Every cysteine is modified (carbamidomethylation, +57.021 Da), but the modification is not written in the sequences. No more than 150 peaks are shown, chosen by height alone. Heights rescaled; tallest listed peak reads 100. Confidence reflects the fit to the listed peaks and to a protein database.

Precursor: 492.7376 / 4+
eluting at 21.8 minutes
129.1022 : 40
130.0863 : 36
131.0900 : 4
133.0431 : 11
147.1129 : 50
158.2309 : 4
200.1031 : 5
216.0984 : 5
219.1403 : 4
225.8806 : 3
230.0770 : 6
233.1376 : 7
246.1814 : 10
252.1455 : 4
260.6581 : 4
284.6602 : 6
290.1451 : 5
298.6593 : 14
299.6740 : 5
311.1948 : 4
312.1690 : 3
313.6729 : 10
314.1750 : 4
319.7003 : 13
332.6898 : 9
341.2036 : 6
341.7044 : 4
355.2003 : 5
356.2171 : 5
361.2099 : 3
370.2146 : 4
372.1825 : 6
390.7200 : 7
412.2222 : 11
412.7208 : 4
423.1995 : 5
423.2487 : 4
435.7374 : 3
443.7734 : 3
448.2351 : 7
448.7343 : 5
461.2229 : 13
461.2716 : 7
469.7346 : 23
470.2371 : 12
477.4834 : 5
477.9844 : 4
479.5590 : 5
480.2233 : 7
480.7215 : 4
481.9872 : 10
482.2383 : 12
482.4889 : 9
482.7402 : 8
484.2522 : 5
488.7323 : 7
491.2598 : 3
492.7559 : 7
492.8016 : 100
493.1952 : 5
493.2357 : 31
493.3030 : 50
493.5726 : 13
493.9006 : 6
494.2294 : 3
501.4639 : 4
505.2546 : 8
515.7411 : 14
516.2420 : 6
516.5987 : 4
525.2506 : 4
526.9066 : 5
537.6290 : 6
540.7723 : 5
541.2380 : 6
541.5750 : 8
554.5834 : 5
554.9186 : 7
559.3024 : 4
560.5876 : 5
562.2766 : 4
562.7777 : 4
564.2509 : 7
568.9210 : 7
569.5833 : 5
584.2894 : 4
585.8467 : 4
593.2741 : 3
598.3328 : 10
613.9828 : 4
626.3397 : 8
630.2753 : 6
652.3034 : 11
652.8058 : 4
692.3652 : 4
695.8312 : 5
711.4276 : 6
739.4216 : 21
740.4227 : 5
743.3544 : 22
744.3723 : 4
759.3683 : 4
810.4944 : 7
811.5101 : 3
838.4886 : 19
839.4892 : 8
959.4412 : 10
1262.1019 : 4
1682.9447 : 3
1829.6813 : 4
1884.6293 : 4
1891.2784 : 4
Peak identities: [(147.11, "y1"), (246.18, "y2"), (461.27, "y4"), (598.33, "y5"), (423.20, "y7++"), (959.44, "y9"), (480.22, "y9++"), (515.74, "y10++"), (630.28, "y12++"), (233.14, "b3++"), (298.66, "b4++"), (355.20, "b5++"), (412.22, "b6++"), (469.73, "b7++"), (505.25, "b8++"), (562.28, "b10++"), (541.24, "b14+++"), (129.10, "y1-H2O"), (130.09, "y1-NH3"), (564.25, "y11-H2O++"), (290.15, "b4-NH3++"), (692.37, "b5-NH3"), (461.22, "b7-NH3++"), (525.25, "b9-NH3++"), (133.04, "Imm-C(cam)"), (131.09, "y1-NH3 isotope"), (412.72, "b6++ isotope"), (470.24, "b7++ isotope"), (480.72, "y9++ isotope"), (516.24, "y10++ isotope"), (541.58, "b14+++ isotope"), (562.78, "b10++ isotope")]
Top hit: [+43.0058]-HRKMINDAGGSCHNTVK - medium, 80% or HRK[+43.0058]MINDAGGSCHNTVK - very low, 5%
Localization is not certain.

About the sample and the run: Proteolysis was carried out with trypsin. The instrument in this experiment was Orbitrap Exploris 480; ions were fragmented by HCD.